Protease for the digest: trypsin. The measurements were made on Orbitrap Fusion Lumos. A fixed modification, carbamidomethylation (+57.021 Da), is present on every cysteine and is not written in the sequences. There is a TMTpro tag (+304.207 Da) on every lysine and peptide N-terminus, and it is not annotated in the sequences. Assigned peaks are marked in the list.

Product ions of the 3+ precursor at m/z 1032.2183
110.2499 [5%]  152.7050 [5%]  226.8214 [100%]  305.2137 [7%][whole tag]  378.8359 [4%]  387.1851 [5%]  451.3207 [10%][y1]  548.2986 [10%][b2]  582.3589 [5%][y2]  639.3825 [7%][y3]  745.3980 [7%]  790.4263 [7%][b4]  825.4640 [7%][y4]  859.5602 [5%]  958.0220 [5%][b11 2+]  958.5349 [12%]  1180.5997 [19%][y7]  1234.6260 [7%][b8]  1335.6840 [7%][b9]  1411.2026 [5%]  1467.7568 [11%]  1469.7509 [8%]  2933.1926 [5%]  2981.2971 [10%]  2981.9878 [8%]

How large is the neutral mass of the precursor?
Evaluating 3 × (m/z − 1.00728) gives 3093.633 Da.

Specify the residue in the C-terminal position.
K, that is, lysine.

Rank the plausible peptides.
QDLEMEALTFKPEEWGMK
How sure: near certain

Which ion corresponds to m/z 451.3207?
The signal at m/z 451.3207 is annotated y1: the last residue (K), charge 1+.

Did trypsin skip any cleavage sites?
None.